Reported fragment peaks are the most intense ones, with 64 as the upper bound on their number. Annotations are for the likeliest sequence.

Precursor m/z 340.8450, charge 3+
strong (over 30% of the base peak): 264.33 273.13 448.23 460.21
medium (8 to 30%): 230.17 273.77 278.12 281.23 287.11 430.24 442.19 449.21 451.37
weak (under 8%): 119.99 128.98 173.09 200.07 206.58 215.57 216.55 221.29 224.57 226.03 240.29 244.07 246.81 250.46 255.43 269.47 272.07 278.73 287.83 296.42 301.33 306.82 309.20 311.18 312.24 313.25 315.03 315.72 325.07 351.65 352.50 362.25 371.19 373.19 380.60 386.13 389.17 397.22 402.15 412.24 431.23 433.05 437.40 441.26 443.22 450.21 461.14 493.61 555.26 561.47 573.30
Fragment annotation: 119.99: y(1) | 278.12: b(5)-H2O 2+ | 281.23: y(5) 2+ | 287.11: b(5) 2+ | 373.19: b(3) | 430.24: y(4)-H2O | 431.23: y(4)-H2O M+1 | 442.19: b(8)-H2O 2+ or b(4)-H2O | 448.23: y(4) | 449.21: y(4) M+1 | 451.37: b(8) 2+ | 460.21: b(4) | 461.14: b(4) M+1 | 573.30: b(5)
Hits: {"DKESLEKAT": "99%"}
Modified residues: none | Formula: C42H73N11O18 | Calculated mass: 1019.5135 Da | Mass error: -0.3 ppm | Intensity explained: 50% | Protein's organism: Schizosaccharomyces pombe | Precursor neutral mass: 1019.513 Da

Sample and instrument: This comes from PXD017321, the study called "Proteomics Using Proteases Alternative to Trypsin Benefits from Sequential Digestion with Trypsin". The biological source of the sample is Schizosaccharomyces pombe OY26. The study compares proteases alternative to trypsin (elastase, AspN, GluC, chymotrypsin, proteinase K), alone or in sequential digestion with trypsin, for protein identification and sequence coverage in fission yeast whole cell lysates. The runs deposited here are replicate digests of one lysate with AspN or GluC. Sample details: strain: oy26; material: whole cell lysate; extract: in-gel digest with AspN. enzyme=Asp-N. Spectra from LTQ Orbitrap Elite, fragmentation method CID. Fragment masses are of low resolution, good to about 0.5 m/z.